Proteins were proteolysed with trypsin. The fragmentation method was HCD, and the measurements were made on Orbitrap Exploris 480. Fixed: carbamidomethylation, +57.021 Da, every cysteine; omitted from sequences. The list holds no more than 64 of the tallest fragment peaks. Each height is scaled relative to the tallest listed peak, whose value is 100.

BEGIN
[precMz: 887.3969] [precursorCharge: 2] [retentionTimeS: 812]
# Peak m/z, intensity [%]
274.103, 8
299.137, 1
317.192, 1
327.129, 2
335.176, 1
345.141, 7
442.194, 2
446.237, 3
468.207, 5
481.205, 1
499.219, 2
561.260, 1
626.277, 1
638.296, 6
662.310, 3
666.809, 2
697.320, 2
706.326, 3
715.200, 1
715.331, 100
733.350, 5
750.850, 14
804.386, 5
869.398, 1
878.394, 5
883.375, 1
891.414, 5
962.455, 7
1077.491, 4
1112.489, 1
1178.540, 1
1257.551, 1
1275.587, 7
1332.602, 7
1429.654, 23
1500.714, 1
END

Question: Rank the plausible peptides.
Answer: SGEAPGPTDASAATDEAAR 99%

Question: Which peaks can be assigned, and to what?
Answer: y3 (317.192) | y4 (446.237) | y5 (561.260) | y6 (662.310) | y7 (733.350) | y8 (804.386) | y9 (891.414) | y10 (962.455) | y11 (1077.491) | y12 (1178.540) | y13 (1275.587) | y13^2 (638.296) | y14 (1332.602) | y14^2 (666.809) | y15 (1429.654) | y15^2 (715.331) | y16 (1500.714) | y16^2 (750.850) | b3 (274.103) | b4 (345.141) | b5 (442.194) | b6 (499.219) | b8 (697.320) | b10 (883.375) | b13 (1112.489) | y15-H2O^2 (706.326) | b4-H2O (327.129) | b6-H2O (481.205) | p-H2O^2 (878.394) | int(PGPTD) (468.207)